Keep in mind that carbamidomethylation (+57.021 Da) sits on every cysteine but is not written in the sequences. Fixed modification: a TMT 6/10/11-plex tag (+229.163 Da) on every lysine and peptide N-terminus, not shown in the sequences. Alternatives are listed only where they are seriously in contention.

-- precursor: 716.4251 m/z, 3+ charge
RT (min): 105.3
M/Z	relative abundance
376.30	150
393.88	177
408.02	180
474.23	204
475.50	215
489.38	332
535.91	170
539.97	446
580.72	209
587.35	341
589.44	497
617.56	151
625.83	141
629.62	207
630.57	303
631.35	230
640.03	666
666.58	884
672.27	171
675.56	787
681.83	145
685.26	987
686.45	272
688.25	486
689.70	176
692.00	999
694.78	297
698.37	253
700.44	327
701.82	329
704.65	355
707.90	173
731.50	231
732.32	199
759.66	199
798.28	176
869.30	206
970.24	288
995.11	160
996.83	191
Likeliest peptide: KNIYTVTALPIGNER 99%
Protein's organism: Homo sapiens
Precursor neutral mass: 2146.253 Da
Order taken from the database: N2-I3, P10-R15
Explained peaks:
408.02,b3++
489.38,b4++
539.97,b5++
587.35,b1
589.44,b6++
640.03,b7++
675.56,b8++
685.26,y6
686.45,y6 13C
798.28,y7
869.30,y8

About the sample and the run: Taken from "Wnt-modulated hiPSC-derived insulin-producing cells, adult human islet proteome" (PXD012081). The sample derives from Homo sapiens. Experimental condition: run type: fraction series; material: hiPSC-derived pancreatic endocrine cells and adult pancreatic islets (mixed in TMT pool); extract: basic pH reversed-phase peptide fraction. Peptides were generated by digestion with trypsin. Spectra were acquired by CID fragmentation; the instrument was Orbitrap Fusion. Fragment tolerance: 0.5 m/z.